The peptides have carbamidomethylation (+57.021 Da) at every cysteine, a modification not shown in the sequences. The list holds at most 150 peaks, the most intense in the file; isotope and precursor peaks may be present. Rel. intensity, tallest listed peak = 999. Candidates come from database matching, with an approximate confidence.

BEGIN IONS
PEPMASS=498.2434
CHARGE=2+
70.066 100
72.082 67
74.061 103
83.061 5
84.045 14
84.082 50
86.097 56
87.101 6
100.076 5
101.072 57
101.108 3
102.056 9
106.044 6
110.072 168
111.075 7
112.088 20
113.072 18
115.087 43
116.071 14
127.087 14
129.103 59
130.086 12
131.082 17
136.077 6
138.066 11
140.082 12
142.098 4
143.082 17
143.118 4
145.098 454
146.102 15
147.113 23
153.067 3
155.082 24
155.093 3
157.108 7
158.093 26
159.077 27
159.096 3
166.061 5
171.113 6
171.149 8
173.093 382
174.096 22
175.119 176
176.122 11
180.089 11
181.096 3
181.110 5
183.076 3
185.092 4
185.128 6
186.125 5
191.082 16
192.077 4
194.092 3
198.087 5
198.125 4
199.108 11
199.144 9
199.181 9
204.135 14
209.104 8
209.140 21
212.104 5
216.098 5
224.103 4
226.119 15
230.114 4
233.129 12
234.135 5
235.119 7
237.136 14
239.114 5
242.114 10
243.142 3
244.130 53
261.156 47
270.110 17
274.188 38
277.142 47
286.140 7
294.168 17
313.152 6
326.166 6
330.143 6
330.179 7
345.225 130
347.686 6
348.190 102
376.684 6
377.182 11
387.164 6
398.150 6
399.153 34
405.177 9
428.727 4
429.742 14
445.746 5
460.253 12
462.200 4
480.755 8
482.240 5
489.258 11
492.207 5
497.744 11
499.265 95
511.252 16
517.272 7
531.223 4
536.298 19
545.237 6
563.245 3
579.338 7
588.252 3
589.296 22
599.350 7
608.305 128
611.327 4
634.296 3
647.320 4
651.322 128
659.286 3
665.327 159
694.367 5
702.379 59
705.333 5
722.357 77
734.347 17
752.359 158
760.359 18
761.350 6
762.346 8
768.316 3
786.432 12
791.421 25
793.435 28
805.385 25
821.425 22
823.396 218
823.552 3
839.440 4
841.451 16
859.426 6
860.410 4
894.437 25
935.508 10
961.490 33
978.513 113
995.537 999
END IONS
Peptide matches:
#1 TAASGPYSGGK (confidence 99%)
Mods: none; Calculated monoisotopic mass: 994.4720 Da; Precursor mass error: +0.3 ppm; Intensity explained: 44%; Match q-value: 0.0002; Source protein: Ferric nitrobindin-like protein (SRIMR7_16630, A0ABY3Z210); Position in protein: 121-131; Protein's organism: Streptomyces rimosus; Order not shown by the fragments: none
Assignments: 145.098 (a2) | 173.093 (b2) | 823.396 (y9) | 665.327 (y7) | 752.359 (y8) | 608.305 (y6) | 74.061 (a1) | 348.190 (y4) | 70.066 (imm P) | 129.103 (y1-H2O) | 244.130 (b3) | 84.082 (imm K-NH3) | 261.156 (y3) | 115.087 (AA-CO internal) | 159.077 (AS internal) | 805.385 (y9-H2O) | 894.437 (y10) | 155.082 (b2-H2O) | 147.113 (y1) | 174.096 (b2 isotope) | 734.347 (y8-H2O) | 143.082 (AA internal) | 131.082 (AS-CO internal) | 511.252 (y5) | 146.102 (a2 isotope) | 226.119 (b3-H2O) | 204.135 (y2) | 130.086 (y1-NH3) | 242.114 (SGP internal) | 405.177 (SGPY internal) | 330.179 (y4-H2O) | 136.077 (imm Y) | 313.152 (b4-H2O) | 376.684 (y8²⁺) | 216.098 (ASG internal) | 198.087 (ASG-H2O internal) | 186.125 (y2-H2O) | 212.104 (AAS-H2O internal) | 462.200 (PYSGG internal) | 647.320 (y7-H2O) | 224.103 (SGP-H2O internal) | 230.114 (AAS internal) | 101.108 (imm K)

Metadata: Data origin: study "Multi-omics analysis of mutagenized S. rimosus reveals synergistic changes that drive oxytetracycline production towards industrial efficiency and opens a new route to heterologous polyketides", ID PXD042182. Sample origin: Streptomyces rimosus subsp. rimosus. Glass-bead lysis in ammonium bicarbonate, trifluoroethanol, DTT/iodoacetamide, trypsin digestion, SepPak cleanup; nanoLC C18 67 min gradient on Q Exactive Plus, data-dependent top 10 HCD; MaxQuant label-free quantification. Sample details: material: cells. Proteins were cut into peptides with trypsin. Fragments with a clear isotope pattern were recalculated as singly charged ions.